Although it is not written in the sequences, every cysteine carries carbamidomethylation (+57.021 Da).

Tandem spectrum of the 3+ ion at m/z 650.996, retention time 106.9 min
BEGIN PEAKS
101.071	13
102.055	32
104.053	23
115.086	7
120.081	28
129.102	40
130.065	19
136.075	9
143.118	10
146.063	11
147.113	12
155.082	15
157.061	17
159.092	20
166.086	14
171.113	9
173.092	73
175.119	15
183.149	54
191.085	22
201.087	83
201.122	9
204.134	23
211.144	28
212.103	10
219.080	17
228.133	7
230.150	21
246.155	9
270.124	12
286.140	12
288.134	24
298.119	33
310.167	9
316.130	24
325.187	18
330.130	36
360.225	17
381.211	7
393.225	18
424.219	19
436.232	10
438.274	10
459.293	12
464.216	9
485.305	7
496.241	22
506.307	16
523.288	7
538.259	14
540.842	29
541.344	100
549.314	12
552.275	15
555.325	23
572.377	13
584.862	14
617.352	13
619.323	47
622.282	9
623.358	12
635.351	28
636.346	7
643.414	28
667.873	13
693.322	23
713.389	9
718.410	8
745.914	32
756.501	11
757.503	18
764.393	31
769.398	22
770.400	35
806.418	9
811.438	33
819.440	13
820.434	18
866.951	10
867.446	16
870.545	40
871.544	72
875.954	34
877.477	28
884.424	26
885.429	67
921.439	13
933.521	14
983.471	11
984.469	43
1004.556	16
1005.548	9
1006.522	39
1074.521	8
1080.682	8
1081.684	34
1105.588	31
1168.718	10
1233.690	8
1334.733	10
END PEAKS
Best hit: AEEMGVTKVELEELFAR
P(correct): 99%
Other possibilities: none
Molecular formula: C85H139N21O29S | Calculated mass: 1949.9768 Da | Observed mass: 1949.966 Da | Residues the ladder does not order: A1-E2, G5-V6
Fragment assignments:
imm. E	102.055
imm. M	104.053
imm. F	120.081
a2+	173.092
y1+	175.119
b2+	201.087
y2+	246.155
b3+	330.130
y3+	393.225
y4+	506.307
y10++	617.352
y5+	635.351
y11++	667.873
y13++	745.914
y6+	764.393
y14++	811.438
y15-H2O++	866.951
y15-NH3++	867.446
y15++	875.954
y7+	877.477
y8+	1006.522
b10+	1074.521
y9+	1105.588
y10+	1233.690
y11+	1334.733
Another precursor seems to contribute: MSPINLAIVGVGK (2+), giving y1+ 147.113, y2+ 204.134, b2+ 219.080, y4+ 360.225, y5+ 459.293, y6+ 572.377, y7+ 643.414, y8+ 756.501, y9+ 870.545, y11+ 1080.682

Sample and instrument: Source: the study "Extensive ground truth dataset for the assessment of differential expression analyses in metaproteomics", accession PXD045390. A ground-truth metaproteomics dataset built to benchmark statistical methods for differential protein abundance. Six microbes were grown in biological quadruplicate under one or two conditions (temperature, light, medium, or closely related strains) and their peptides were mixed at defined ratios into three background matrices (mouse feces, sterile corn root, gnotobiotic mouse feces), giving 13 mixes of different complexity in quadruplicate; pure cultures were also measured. Proteolytic enzyme: trypsin. Measured on Orbitrap Exploris 480 (HCD).